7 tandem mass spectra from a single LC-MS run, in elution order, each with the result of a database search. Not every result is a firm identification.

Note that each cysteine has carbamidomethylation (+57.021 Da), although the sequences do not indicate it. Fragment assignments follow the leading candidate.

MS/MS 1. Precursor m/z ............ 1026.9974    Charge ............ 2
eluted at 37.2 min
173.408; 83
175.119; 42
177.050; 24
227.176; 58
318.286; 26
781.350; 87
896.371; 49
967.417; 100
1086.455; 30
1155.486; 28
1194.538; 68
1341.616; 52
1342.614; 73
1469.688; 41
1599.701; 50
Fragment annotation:
y1	175.119
y7	781.350
y8	896.371
y9	967.417
y11	1194.538
y12	1341.616
y13	1469.688
b2	227.176
y12 M+1	1342.614
Peptide candidates: {"ILVEEQFNLADGAEAYDR": "very likely, 90%"}
Observed mass: 2051.980 Da
Order taken from the database: V3-E5, N8-L9, G12-D17

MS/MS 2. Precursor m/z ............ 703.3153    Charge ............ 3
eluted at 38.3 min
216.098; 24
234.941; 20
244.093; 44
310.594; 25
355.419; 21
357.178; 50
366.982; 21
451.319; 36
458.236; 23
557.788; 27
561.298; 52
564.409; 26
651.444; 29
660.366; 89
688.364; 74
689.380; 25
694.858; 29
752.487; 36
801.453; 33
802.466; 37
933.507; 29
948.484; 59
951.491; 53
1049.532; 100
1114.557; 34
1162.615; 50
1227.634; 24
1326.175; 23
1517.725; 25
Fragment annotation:
y5	561.298
y6	660.366
y9	933.507
Peptide candidates: {"M[Oxidation]AFDAFM[Oxidation]EEASSVVTGEVR": "toss-up, 60%"}
Observed mass: 2106.924 Da

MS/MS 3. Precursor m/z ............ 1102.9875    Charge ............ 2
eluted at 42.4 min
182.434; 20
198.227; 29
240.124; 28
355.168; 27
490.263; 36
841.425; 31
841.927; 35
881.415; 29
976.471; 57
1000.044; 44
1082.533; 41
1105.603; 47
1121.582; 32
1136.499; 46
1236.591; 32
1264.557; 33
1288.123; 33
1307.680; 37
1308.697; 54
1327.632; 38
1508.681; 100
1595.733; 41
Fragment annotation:
y9	976.471
y10	1136.499
y12	1264.557
y14	1508.681
y15	1595.733
Peptide candidates: {"NFSFNSPFGACPVCSGLGMR": "very likely, 90%"}
Observed mass: 2203.960 Da
Order taken from the database: N1-N5, P7-F8, G9-A10, P12-R20

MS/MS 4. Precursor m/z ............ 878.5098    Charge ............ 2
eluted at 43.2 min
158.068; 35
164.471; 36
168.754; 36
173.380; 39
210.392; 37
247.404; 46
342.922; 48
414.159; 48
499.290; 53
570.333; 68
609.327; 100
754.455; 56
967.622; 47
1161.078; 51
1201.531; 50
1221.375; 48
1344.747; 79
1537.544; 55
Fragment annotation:
y5	570.333
y7	754.455
y12	1344.747
b5	499.290
b6-18	609.327
Peptide candidates: {"VAQLSQYLVALAPNIR": "very likely, 90%"}
Observed mass: 1755.005 Da
Order taken from the database: V1-L4, Q6-V9, A10-L11, A12-R16

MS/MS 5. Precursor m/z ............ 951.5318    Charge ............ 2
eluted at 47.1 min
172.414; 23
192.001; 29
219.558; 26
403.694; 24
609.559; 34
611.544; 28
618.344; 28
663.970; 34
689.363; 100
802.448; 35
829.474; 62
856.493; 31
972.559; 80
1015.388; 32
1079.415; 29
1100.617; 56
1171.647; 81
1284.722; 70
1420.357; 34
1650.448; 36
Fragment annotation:
y6	689.363
y9	972.559
y11	1171.647
y12	1284.722
y15^2	829.474
b5	618.344
b7	802.448
b10	1100.617
Peptide candidates: {"LMPIYLAQGLLPSNPFK": "very likely, 90%"}
Observed mass: 1901.049 Da
Order taken from the database: L1-M2, P3-Y5, G9-L10, P12-K17

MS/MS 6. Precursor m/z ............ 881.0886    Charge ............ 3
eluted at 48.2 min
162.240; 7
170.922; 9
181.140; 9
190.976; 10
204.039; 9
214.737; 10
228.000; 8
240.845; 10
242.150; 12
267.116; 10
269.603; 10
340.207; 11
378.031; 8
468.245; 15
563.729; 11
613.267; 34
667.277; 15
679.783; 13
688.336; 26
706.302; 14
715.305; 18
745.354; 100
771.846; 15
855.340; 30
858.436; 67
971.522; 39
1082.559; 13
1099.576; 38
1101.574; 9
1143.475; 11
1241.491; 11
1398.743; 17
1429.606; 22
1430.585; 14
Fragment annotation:
y4	468.245
y6	688.336
y7	745.354
y8	858.436
y9	971.522
y10	1099.576
y13	1398.743
b6	667.277
b8	855.340
b14	1429.606
y10-17	1082.559
a2	267.116
internal-LQ	242.150
Peptide candidates: {"M[Oxidation]FASDVGMSTTVDALQLLGGYGYTK": "very likely, 85%"}
Observed mass: 2640.244 Da
Order taken from the database: M1-V6, G7-M8, S9-V12, D13-A14, G20-Y21, G22-K25

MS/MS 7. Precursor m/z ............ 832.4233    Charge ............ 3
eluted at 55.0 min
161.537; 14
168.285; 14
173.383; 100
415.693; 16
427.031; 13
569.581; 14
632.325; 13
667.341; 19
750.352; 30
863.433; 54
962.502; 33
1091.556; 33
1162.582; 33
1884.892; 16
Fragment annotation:
y6	750.352
y7	863.433
y8	962.502
y9	1091.556
y10	1162.582
b14^2	667.341
Peptide candidates: {"QSGHPTSIGLLGNAAEVIEEMVSR": "toss-up, 60%"}
Observed mass: 2494.248 Da

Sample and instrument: The biological material was derived from Ferrimicrobium acidiphilum DSM 19497. Recorded for this sample: strain: DSM 19497; material: cells. Protease: trypsin. The mass spectrometer used was Orbitrap Fusion, with HCD as the fragmentation method.